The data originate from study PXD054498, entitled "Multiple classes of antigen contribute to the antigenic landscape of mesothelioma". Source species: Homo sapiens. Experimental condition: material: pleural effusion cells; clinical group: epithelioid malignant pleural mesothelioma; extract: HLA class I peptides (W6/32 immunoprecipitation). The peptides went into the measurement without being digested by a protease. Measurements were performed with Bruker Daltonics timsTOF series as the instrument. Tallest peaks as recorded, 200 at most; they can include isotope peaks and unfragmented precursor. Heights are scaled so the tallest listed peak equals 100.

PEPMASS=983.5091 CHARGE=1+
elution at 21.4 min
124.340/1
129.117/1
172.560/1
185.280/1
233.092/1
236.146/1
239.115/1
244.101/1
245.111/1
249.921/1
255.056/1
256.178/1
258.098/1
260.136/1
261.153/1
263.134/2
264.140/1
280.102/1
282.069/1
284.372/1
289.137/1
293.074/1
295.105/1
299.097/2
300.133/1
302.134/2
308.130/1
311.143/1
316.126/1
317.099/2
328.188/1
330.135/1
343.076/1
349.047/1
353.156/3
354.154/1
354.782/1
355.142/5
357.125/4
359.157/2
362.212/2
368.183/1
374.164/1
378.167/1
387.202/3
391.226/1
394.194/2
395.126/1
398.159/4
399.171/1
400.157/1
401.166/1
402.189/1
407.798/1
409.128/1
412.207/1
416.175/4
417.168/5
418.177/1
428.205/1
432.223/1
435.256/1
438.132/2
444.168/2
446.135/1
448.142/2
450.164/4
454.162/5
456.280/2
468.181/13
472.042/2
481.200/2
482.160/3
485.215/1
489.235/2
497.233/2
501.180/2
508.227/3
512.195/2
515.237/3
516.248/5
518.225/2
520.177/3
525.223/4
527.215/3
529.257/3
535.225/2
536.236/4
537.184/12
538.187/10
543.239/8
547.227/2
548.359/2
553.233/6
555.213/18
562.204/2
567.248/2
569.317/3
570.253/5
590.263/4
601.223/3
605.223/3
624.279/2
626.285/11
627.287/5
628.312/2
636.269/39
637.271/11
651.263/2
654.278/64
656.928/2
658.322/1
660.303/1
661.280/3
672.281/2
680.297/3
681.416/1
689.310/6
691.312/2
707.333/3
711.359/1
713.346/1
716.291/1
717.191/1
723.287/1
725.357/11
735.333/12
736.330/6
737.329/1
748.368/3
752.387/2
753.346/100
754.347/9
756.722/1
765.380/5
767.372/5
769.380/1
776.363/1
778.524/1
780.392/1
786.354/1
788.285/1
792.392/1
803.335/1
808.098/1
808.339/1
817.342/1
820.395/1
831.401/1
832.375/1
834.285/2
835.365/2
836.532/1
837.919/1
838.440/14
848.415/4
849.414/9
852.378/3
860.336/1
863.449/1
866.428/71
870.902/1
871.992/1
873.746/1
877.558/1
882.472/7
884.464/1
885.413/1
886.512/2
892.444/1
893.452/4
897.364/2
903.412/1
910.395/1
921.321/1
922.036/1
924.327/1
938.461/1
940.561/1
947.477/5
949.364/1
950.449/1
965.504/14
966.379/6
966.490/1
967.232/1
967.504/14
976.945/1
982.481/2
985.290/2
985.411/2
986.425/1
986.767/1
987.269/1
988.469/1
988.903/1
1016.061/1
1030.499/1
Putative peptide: THNDSVVIV
P(correct): 99%
Elemental formula: C42H70N12O15
Matched intensity: 59%
Backbone bonds with an ion: 8 of 8
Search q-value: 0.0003
Order taken from the database: none
What each peak is: {"239.12": "b2", "302.13": "internal DSV", "353.16": "b3", "354.15": "b3 M+1", "416.18": "internal NDSV", "450.16": "b4-H2O", "454.16": "internal HNDS", "468.18": "b4", "527.22": "a5", "555.21": "b5", "626.29": "a6", "627.29": "a6 M+1", "636.27": "b6-H2O", "637.27": "b6-H2O M+1", "654.28": "b6", "725.36": "a7", "735.33": "b7-H2O", "736.33": "b7-H2O M+1", "737.33": "b7-H2O M+2", "753.35": "b7", "754.35": "b7 M+1", "838.44": "a8", "848.42": "b8-H2O", "849.41": "b8-NH3", "866.43": "b8", "882.47": "y8", "965.50": "parent-H2O", "966.49": "parent-NH3"}